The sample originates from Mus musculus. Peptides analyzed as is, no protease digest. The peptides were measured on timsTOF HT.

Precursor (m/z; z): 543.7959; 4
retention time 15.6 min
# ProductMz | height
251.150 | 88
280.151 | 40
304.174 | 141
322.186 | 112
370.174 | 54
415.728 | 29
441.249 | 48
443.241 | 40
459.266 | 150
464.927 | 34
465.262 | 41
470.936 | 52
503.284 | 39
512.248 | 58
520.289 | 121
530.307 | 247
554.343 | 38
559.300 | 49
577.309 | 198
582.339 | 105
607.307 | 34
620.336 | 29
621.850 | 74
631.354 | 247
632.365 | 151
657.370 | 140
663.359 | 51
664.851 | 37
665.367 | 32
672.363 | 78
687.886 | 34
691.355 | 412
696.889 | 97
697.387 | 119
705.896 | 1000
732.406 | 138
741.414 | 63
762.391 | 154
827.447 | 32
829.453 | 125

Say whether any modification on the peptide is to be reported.
Modifications to report: none.

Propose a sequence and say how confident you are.
HLAPTGNAPASRGLPTTAQRVG
Posterior probability: 0.99

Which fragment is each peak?
459.266: y4
530.307: y5 +A
631.354: y6 +T
732.406: y7 +T
829.453: y8 +P
621.850: y12 2+
657.370: y13 2+ +A
705.896: y14 2+ +P
470.936: y14 3+
741.414: y15 2+ +A
251.150: b2 +HL
322.186: b3 +A
520.289: b5 +PT
577.309: b6 +G
691.355: b7 +N
762.391: b8 +A
672.363: b14 2+
696.889: y14-H2O 2+
697.387: y14-NH3 2+
304.174: b3-H2O
559.300: b6-H2O
280.151: b6-H2O 2+
607.307: b13-NH3 2+
663.359: b14-H2O 2+
370.174: internal-PTGN
582.339: internal-PASRGL